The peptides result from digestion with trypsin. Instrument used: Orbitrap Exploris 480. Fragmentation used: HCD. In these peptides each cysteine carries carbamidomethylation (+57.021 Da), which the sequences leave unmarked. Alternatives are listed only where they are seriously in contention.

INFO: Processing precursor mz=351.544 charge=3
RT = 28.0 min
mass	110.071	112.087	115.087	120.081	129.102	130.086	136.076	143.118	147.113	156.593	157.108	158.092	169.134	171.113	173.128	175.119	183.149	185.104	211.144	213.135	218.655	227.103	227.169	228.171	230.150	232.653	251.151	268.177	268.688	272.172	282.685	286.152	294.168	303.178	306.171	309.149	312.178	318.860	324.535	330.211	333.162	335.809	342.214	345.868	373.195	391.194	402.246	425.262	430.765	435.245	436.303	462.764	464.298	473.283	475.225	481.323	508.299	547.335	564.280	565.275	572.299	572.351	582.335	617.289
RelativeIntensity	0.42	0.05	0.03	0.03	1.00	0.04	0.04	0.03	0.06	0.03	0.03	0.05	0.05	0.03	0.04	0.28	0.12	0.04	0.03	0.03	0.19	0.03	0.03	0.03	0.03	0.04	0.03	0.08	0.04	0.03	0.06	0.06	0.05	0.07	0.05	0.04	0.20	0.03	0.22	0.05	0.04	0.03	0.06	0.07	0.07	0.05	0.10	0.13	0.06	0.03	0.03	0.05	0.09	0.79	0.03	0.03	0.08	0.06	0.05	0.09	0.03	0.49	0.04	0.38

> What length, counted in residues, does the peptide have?
The peptide is 8 residues long.

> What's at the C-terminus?
Arginine, i.e. R.

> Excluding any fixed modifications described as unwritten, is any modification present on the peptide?
Yep: oxidation on M5.

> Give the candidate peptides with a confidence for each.
KRPVM(ox)IHR
Certainty: near certain

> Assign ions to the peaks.
175.119 is y_1, 312.178 is y_2, 156.593 is y_2^2, 425.262 is y_3, 213.135 is y_3^2, 572.299 is y_4, 462.764 is y_7^2, 481.323 is b_4, 157.108 is y_1-18, 158.092 is y_1-17, 294.168 is y_2-18, 508.299 is y_4-64, 430.765 is y_7-64^2, 268.177 is b_2-17, 464.298 is b_4-17, 232.653 is b_4-17^2, 306.171 is b_5-17^2, 330.211 is prec-64^3, 345.868 is prec-17^3, 110.071 is immonium H, 112.087 is immonium R-17

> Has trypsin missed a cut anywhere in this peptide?
1 (after K1).

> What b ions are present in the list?
b4.

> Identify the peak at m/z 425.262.
mz=425.262; ion=y_3; description=the last 3 residues (IHR), charge 1+

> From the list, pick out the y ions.
y1, y2, y3, y4 and y7.